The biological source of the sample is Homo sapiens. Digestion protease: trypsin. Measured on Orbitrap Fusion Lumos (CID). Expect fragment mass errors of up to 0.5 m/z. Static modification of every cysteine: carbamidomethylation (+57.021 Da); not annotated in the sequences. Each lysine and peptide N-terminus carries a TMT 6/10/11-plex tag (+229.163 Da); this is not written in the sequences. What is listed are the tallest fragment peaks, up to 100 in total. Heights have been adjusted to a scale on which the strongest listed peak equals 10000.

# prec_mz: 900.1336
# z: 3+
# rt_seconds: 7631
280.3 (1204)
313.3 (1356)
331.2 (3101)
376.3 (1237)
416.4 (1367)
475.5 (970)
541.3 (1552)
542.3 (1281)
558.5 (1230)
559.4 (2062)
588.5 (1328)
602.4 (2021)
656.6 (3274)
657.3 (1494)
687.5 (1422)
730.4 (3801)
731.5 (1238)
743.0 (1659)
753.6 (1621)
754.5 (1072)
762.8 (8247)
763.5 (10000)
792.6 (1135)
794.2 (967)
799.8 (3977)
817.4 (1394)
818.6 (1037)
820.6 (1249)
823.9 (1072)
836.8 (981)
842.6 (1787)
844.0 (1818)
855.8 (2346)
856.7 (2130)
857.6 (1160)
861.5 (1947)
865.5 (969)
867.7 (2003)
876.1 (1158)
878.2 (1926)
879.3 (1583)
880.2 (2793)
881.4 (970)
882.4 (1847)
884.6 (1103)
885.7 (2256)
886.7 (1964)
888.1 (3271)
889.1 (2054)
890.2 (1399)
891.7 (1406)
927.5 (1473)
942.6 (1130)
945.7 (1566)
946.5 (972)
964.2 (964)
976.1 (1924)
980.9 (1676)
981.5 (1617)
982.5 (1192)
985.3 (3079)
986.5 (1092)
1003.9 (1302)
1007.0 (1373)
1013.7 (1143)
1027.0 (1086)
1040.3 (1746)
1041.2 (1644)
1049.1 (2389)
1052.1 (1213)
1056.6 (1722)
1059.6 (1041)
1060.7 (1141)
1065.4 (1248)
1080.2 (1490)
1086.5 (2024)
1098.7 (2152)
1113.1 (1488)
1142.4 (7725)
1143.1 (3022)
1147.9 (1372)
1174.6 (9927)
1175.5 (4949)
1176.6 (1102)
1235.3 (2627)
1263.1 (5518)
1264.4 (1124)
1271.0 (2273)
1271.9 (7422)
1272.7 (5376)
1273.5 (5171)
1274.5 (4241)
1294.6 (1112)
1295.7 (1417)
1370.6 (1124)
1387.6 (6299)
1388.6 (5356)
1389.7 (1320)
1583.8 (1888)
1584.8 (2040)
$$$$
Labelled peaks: y4++ at 280.3; y2 at 331.2; b1 at 416.4; y4-H2O at 541.3; y9++ at 558.5; y4 at 559.4; b2 at 602.4; y11++ at 656.6; y5-NH3 or y17+++ at 657.3; b3 at 730.4; b3 13C at 731.5; b10++ at 743.0; y13++ at 762.8; b11++ at 792.6; b4 at 817.4; y14++ at 820.6; y17++ at 985.3; y18++ at 1049.1; b6 at 1059.6; y19++ at 1142.4; b7 at 1174.6; b7 13C at 1175.5; b19++ at 1263.1; b9-NH3 at 1370.6; b9 at 1387.6; b9 13C at 1388.6; b11 at 1583.8; b11 13C at 1584.8
Peptide: WWQSQNDVNPVSLQLDLDRR (prob. 0.99)
PTMs: only the fixed ones | Chemical formula: C116[13C]4H185N34[15N]O36 | Error: -1.3 ppm | Intensity explained: 39% | Cleavages seen: 12 of 19 | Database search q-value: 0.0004 | Protein: Laminin subunit beta-3 (LAMB3, Q13751) | Protein's organism: Homo sapiens | Order taken from the database: Q5-N6, V8-N9, S12-D16, L17-D18